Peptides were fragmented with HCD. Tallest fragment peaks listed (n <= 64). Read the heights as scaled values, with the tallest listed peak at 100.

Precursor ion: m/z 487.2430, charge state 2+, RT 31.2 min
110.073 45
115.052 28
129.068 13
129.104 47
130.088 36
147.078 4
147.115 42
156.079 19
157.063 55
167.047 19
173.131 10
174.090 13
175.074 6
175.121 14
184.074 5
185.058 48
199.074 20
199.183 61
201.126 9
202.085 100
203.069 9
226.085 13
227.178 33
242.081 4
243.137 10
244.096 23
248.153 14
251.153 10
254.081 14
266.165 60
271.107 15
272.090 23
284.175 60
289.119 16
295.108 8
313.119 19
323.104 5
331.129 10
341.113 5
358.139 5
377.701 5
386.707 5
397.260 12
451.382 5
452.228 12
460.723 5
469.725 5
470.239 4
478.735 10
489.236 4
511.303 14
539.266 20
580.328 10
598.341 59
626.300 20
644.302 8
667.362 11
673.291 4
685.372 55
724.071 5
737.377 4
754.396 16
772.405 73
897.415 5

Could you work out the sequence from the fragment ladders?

Precursor m/z 487.2430, charge 2+, neutral mass 972.471 Da.

y ladder (C-terminus first), start = water + proton (19.018):
y1 147.115: +128.097 = K
y2 284.175: +137.060 = H
y3 397.260: +113.085 = L/I
y4 511.303: +114.043 = N
y5 598.341: +87.038 = S
y6 685.372: +87.031 = S
y7 772.405: +87.033 = S
Spacing between the final y ion and MH+: 201.07 = a gap that fits N + S (order open)

b ladder, read from the N-terminal end, beginning with a proton (1.007):
b2 202.085: +201.078 = a gap that fits N + S (order open)
b3 289.119: +87.034 = S

From these steps alone: <201.078>SSSNLHK. Mass does not tell L from I, so L stands for either.

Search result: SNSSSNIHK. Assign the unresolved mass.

201.078 = SN (calculated 201.075)
Whole peptide: calculated 972.462 Da, measured 972.471.

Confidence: confident
Peak annotations:
147.115,y1
284.175,y2
397.260,y3
511.303,y4
598.341,y5
685.372,y6
772.405,y7
386.707,y7(2+)
202.085,b2
289.119,b3
129.104,y1-H2O
130.088,y1-NH3
266.165,y2-H2O
580.328,y5-H2O
667.362,y6-H2O
754.396,y7-H2O
377.701,y7-H2O(2+)
184.074,b2-H2O
185.058,b2-NH3
271.107,b3-H2O
272.090,b3-NH3
358.139,b4-H2O
673.291,b7-NH3
174.090,a2
478.735,precursor-NH3(2+)
147.078,internal SS-CO
157.063,internal SS-H2O
175.074,internal SS
251.153,internal IH
452.228,internal SNIH
110.073,immonium H